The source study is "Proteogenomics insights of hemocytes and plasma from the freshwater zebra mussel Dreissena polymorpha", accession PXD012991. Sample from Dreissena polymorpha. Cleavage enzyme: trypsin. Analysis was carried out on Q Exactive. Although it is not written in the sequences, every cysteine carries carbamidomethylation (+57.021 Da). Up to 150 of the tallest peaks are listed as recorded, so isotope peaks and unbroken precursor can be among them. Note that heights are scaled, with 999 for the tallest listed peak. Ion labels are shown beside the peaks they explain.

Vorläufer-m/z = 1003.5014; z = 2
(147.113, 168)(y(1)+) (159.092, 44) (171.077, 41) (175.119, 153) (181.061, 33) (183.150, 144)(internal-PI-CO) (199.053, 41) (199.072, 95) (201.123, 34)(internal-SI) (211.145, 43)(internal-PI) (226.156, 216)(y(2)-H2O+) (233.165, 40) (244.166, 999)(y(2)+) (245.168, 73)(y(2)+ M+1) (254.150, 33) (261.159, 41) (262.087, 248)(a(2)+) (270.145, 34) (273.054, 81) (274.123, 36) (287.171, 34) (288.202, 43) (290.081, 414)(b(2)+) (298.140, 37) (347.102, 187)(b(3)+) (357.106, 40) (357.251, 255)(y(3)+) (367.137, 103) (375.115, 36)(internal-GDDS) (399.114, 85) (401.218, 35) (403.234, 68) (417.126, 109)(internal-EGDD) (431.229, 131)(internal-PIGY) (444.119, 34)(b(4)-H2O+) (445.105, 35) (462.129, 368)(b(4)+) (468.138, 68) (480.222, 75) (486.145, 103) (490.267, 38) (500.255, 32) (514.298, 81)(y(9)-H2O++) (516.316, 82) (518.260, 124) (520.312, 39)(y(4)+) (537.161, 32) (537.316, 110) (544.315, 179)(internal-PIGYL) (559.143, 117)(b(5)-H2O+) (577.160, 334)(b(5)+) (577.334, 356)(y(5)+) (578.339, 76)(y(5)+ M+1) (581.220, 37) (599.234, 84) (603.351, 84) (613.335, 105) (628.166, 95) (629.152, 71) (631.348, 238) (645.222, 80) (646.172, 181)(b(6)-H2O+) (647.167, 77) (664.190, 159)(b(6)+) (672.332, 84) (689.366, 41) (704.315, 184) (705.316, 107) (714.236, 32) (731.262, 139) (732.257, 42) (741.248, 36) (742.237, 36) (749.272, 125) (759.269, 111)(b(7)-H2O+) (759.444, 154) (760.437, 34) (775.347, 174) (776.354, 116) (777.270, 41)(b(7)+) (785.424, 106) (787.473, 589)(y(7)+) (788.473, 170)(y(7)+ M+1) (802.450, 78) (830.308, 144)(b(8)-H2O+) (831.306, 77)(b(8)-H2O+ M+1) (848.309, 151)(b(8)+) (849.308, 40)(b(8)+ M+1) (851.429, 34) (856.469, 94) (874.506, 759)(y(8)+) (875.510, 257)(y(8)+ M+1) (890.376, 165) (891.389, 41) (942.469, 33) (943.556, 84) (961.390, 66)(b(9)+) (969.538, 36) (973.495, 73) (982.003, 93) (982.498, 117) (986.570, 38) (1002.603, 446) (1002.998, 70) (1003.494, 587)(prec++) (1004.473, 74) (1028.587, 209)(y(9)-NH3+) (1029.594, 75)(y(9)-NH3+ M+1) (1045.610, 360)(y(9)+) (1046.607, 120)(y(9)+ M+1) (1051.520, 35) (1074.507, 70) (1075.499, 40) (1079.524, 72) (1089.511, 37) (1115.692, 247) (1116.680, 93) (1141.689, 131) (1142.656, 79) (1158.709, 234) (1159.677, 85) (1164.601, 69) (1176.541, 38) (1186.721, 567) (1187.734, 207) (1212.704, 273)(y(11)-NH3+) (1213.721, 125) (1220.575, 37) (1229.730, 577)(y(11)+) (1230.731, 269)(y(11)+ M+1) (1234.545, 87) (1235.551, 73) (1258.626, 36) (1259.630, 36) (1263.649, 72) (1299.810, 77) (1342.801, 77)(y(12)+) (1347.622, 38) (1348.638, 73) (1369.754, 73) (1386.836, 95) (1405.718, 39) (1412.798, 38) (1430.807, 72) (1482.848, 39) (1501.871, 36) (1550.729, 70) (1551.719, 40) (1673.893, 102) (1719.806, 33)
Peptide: CEGDDSIAIK(carb)SPIGYLPK
Estimated confidence: fairly high, 90%
PTMs: carbamylation on K10; Elemental formula: C87H140N22O30S; Precursor error: +2.8 ppm; Bond coverage: 15 of 17; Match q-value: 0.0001; Source protein: phosphoenolpyruvate carboxykinase (GTP) (DPMN_174514, A0A9D4E6I1); Organism: Dreissena polymorpha; Observed mass: 2004.988 Da